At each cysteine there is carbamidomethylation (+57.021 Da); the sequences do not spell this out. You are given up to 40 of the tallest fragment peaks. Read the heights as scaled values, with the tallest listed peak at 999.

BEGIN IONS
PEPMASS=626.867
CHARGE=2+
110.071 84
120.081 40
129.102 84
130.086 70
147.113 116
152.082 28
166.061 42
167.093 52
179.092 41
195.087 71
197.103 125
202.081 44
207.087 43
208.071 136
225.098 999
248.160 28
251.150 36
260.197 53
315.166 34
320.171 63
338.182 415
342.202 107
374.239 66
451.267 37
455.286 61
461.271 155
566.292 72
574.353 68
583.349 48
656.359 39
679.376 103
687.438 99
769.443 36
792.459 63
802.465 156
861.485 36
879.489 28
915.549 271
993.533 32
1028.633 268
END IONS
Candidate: SHLLDLLSNIK (confidence 99%)
Mods: none
Monoisotopic mass: 1251.7187 Da
Intensity explained: 88%
Cleavages seen: 10 of 10
Annotated peaks:
  225.098 b2
  338.182 b3
  915.549 y8
  1028.633 y9
  802.465 y7
  461.271 y4
  197.103 a2
  147.113 y1
  342.202 LLD internal
  679.376 b6
  687.438 y6
  110.071 H immonium
  129.102 y1-H2O
  566.292 b5
  130.086 y1-NH3
  574.353 y5
  374.239 y3
  320.171 b3-H2O
  792.459 b7
  455.286 LLDL internal
  260.197 y2
  583.349 y10^2
  202.081 SN internal
  207.087 b2-H2O
  451.267 b4
  251.150 HL internal
  861.485 b8-H2O
  315.166 LSN internal
  993.533 b9
  879.489 b8

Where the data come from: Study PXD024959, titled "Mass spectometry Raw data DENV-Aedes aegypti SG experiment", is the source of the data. The study covers Aedes aegypti and Dengue virus. Proteins were proteolysed with trypsin.